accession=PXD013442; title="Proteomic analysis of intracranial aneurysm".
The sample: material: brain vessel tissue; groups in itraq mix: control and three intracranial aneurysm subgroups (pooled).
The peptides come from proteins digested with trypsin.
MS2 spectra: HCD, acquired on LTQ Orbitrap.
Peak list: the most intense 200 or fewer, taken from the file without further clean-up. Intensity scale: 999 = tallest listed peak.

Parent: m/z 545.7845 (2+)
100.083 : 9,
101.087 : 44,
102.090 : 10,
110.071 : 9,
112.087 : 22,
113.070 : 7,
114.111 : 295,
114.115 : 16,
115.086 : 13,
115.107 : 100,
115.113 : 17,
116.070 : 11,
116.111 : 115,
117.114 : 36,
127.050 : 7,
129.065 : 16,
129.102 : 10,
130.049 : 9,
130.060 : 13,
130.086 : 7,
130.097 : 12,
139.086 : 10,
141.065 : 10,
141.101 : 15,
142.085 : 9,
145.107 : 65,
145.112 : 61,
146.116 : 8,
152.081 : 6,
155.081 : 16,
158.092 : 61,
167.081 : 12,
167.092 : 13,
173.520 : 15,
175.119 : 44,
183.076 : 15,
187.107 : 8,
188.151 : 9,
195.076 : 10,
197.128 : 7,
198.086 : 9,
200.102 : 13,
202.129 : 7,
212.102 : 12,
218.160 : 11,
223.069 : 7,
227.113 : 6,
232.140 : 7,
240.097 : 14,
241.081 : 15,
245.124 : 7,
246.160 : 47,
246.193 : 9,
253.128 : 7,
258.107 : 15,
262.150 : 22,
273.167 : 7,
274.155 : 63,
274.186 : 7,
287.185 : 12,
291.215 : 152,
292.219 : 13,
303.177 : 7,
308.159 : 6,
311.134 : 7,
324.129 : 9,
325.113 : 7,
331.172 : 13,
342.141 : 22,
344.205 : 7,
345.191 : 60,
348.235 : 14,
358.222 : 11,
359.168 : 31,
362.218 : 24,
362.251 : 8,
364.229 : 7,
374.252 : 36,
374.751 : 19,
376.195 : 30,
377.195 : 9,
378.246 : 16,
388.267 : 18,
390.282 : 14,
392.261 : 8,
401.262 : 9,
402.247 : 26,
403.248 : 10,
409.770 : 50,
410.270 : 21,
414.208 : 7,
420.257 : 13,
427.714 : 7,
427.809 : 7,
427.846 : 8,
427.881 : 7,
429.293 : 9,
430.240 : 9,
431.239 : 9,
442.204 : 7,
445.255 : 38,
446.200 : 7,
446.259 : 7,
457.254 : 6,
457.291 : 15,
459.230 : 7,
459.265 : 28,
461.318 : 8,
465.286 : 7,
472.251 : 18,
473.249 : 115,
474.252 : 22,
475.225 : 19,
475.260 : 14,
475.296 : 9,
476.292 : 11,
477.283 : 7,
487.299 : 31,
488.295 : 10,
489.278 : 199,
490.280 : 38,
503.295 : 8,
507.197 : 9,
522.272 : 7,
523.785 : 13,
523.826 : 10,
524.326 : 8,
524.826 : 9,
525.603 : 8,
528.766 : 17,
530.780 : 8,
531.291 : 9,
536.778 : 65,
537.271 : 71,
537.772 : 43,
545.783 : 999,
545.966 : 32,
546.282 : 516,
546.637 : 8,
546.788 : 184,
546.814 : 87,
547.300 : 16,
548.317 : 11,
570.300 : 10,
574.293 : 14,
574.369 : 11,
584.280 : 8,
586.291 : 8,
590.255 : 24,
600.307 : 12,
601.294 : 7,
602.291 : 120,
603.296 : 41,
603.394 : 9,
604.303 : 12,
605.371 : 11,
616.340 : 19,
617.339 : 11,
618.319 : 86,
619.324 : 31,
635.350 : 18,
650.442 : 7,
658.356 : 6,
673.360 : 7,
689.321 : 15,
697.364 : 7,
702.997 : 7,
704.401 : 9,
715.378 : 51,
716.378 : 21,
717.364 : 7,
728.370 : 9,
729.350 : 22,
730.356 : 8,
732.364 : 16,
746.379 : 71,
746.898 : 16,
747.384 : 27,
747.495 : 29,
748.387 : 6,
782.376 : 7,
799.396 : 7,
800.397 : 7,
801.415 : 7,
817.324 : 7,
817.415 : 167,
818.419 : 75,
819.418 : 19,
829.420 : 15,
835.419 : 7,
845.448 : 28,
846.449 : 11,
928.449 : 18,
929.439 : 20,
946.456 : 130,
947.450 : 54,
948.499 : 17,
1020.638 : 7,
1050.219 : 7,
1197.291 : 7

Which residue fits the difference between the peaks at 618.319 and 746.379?
The gap equals 128.060 and corresponds to glutamine (Q), which has a residue mass of 128.059.

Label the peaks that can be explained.
112.09 -> immonium R-NH3, 114.11 -> tag reporter, 114.12 -> tag reporter, 115.11 -> tag reporter, 115.11 -> tag reporter, 116.11 -> tag reporter, 117.11 -> tag reporter, 158.09 -> y1-NH3, 175.12 -> y1, 200.10 -> int. AQ, 240.10 -> int. QE-H2O, 245.12 -> y2-NH3, 246.16 -> a1, 258.11 -> int. QE, 262.15 -> y2, 274.16 -> b1, 345.19 -> b2, 359.17 -> y3-NH3, 376.20 -> y3, 377.20 -> y3 M+1, 445.26 -> a3, 446.26 -> a3 M+1, 472.25 -> y4-NH3, 473.25 -> b3, 474.25 -> b3 M+1, 475.26 -> b3 M+2, 489.28 -> y4, 490.28 -> y4 M+1, 536.78 -> precursor-H2O(2+), 537.27 -> precursor-NH3(2+), 537.77 -> precursor-NH3(2+) M+1, 545.78 -> precursor(2+), 546.28 -> precursor(2+) M+1, 546.79 -> precursor(2+) M+2, 574.29 -> a4, 584.28 -> b4-H2O, 600.31 -> y5-H2O, 601.29 -> y5-NH3, 602.29 -> b4, 603.30 -> b4 M+1, 604.30 -> b4 M+2, 618.32 -> y5, 619.32 -> y5 M+1, 697.36 -> b5-H2O, 715.38 -> b5, 716.38 -> b5 M+1, 728.37 -> y6-H2O, 729.35 -> y6-NH3, 730.36 -> y6-NH3 M+1, 746.38 -> y6, 747.38 -> y6 M+1, 748.39 -> y6 M+2, 799.40 -> y7-H2O, 800.40 -> y7-NH3, 817.42 -> y7, 818.42 -> y7 M+1, 819.42 -> y7 M+2, 829.42 -> b6

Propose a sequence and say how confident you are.
(+144.10)-EAQELNSR
Estimated confidence: 0.99

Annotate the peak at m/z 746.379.
The peak at m/z 746.379 belongs to y6, i.e. the last 6 residues (QELNSR), charge 1+.

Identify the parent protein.
Laminin subunit alpha-5 (LAMA5, O15230), residues 2397 to 2404.